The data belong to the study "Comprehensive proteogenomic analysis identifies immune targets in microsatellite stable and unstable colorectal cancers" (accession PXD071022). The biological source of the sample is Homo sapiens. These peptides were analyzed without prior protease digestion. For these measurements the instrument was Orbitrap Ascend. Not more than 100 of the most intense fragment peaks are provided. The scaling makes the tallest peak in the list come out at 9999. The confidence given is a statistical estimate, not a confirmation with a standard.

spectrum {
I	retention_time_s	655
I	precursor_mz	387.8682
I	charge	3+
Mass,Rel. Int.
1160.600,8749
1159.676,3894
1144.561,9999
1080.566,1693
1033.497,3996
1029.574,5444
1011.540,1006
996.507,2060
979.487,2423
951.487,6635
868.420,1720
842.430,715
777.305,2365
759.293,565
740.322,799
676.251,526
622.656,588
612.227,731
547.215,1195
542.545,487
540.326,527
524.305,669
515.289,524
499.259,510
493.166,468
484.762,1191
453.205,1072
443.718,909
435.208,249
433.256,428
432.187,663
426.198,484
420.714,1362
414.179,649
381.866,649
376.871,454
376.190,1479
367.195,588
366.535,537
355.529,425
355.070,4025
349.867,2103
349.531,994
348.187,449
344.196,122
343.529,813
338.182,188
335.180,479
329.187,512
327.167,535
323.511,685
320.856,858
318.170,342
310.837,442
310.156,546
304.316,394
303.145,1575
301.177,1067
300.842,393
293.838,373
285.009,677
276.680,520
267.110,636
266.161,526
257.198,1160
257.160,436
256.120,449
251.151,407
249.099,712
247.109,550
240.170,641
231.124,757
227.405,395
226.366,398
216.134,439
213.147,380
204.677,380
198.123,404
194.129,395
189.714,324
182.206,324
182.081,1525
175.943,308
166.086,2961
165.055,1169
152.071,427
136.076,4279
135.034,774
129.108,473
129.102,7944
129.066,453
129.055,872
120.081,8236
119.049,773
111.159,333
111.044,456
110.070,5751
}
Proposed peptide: KKKTEDEHF (0.99)
Mods: none
Chemical formula: C51H80N14O17
Bonds covered: 8 of 8
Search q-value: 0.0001
Source protein: Targeting protein for Xklp2 (TPX2, Q9ULW0)
Position in protein: 447-455
Protein's organism: Homo sapiens
Precursor neutral mass: 1160.583 Da
Fragment annotation: 166.09 y1, 303.15 y2, 432.19 y3, 547.22 y4, 676.25 y5, 777.31 y6, 453.21 y7 2+, 1033.50 y8, 257.20 b2, 129.10 b2 2+, 996.51 b8, 414.18 y3-H2O, 759.29 y6-H2O, 240.17 b2-NH3, 842.43 b7-NH3, 979.49 b8-NH3, 381.87 parent-H2O 3+, 110.07 immonium H, 120.08 immonium F